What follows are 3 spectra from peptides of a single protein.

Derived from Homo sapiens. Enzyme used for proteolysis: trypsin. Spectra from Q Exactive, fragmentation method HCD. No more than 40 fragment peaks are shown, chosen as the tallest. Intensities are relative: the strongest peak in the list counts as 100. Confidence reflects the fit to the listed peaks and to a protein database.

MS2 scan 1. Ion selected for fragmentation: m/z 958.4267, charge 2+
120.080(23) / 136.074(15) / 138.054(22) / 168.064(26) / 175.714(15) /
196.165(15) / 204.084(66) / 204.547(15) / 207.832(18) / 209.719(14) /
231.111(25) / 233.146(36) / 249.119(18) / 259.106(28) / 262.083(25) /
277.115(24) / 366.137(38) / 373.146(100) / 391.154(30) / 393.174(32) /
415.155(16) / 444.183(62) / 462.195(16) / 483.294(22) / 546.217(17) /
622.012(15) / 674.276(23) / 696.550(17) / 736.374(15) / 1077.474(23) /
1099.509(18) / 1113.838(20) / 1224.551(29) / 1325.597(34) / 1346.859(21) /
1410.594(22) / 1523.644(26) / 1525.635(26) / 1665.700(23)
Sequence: EFNAETFTFHADIC[Carbamidomethyl]TL
How sure: confident, 99%
Assigned peaks: 233.146 y2 +TL | 393.174 y3 +C[Carbamidomethyl] | 1077.474 y9 | 1325.597 y11 +TF | 277.115 b2 +EF | 391.154 b3 +N | 462.195 b4 +A | 1224.551 b10 | 1410.594 b12 +AD | 1523.644 b13 +I | 259.106 b2-H2O | 373.146 b3-H2O | 444.183 b4-H2O | 674.276 b6-H2O | 1665.700 b14-H2O | 249.119 a2 | 262.083 int. C[Carbamidomethyl]T | 120.080 Imm-F

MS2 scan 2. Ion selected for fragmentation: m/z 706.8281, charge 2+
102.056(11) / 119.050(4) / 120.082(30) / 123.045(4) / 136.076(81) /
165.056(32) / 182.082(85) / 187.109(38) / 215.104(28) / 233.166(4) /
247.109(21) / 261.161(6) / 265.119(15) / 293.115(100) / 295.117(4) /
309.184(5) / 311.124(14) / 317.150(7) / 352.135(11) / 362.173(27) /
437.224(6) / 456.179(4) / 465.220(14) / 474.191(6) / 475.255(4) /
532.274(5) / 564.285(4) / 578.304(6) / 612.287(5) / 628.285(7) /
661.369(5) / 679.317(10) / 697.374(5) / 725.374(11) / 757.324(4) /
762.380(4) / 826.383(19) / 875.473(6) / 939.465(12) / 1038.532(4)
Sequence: DVFLGM[Oxidation]FLYEY
How sure: confident, 99%
Assigned peaks: 182.082 y1 +Y | 311.124 y2 +E | 474.191 y3 +Y | 215.104 b2 +DV | 362.173 b3 +F | 475.255 b4 +L | 532.274 b5 +G | 679.317 b6 +M[Oxidation] | 826.383 b7 +F | 939.465 b8 +L | 293.115 y2-H2O | 456.179 y3-H2O | 762.380 b7-CH4SO | 875.473 b8-CH4SO | 1038.532 b9-CH4SO | 187.109 a2 | 233.166 int. FL-CO | 261.161 int. FL | 352.135 int. GM[Oxidation]F | 465.220 int. FLGM[Oxidation] | 102.056 Imm-E | 120.082 Imm-F | 136.076 Imm-Y

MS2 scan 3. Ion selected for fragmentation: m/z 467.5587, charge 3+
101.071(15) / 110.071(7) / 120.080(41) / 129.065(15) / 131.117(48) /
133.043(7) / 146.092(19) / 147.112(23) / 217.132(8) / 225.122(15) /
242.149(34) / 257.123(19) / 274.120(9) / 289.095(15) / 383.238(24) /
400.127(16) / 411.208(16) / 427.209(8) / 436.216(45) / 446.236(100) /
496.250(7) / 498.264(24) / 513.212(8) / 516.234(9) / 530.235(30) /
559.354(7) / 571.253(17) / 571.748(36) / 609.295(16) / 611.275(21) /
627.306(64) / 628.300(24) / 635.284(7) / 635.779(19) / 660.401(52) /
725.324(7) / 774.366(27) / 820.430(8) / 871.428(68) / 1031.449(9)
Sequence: LQQC[Carbamidomethyl]PFEDHVK
How sure: confident, 99%
Assigned peaks: 147.112 y1 +K | 383.238 y3 +HV | 498.264 y4 +D | 627.306 y5 +E | 871.428 y7 +PF | 436.216 y7^2 | 1031.449 y8 +C[Carbamidomethyl] | 516.234 y8^2 | 242.149 b2 +LQ | 530.235 b4 +QC[Carbamidomethyl] | 609.295 y5-H2O | 427.209 y7-H2O^2 | 571.253 y9-H2O^2 | 571.748 y9-NH3^2 | 635.284 y10-H2O^2 | 635.779 y10-NH3^2 | 225.122 b2-NH3 | 513.212 b4-NH3 | 257.123 int. QQ | 289.095 int. QC[Carbamidomethyl] | 725.324 int. PFEDHV | 101.071 Imm-Q | 110.071 Imm-H | 120.080 Imm-F | 133.043 Imm-C(cam)

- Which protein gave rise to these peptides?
  Albumin (ALB, P02768).

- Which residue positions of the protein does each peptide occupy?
  LQQCPFEDHVK (55-65), DVFLGMFLYEY (348-358), EFNAETFTFHADICTL (525-540).

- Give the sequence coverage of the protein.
  Coverage: 38 of 609 residues, 6%.